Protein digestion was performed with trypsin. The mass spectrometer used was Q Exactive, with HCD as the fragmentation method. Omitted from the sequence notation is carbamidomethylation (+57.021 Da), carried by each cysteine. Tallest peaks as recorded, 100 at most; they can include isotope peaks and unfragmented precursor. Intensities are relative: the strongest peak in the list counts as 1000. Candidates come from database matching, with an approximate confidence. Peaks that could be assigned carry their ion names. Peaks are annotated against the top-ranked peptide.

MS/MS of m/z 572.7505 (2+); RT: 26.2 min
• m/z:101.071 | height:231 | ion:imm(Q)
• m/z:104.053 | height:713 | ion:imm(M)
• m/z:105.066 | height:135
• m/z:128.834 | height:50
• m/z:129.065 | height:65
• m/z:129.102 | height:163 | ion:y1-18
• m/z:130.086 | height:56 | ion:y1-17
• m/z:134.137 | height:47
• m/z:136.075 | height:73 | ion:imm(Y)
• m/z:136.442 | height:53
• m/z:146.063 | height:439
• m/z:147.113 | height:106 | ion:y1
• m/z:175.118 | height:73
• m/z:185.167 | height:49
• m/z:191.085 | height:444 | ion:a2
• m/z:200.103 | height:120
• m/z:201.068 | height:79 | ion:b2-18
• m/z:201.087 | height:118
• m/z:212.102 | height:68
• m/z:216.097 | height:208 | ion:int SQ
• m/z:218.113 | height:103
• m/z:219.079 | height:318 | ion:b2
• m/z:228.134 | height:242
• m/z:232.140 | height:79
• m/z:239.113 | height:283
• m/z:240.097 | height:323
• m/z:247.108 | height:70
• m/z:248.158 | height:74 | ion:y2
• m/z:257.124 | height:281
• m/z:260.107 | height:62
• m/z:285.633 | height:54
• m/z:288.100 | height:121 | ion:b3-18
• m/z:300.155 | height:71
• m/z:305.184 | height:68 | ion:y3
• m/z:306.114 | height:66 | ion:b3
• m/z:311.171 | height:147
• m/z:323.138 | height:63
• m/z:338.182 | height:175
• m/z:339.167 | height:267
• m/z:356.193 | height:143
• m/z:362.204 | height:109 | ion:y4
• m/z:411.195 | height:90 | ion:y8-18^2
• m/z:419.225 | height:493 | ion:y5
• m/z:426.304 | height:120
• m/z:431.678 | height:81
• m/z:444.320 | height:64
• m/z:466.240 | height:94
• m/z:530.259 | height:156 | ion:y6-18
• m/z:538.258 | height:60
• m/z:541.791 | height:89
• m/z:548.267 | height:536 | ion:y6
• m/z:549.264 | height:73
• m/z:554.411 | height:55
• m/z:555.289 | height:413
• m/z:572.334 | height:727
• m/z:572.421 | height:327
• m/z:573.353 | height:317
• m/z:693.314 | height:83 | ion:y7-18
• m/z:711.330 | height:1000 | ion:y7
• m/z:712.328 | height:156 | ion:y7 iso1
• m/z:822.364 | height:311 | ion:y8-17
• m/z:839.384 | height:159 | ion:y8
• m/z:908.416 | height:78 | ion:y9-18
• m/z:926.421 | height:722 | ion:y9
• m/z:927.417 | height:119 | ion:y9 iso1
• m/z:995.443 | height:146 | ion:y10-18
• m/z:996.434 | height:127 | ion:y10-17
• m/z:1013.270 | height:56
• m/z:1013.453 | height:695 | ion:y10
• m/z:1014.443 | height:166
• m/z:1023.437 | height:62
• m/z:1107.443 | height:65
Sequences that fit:
* MSSQYEGGGTK (99%)
Explained intensity: 55% | Bond coverage: 10 of 10 | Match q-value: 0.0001 | Precursor neutral mass: 1143.486 Da | Stretches of unproven order: none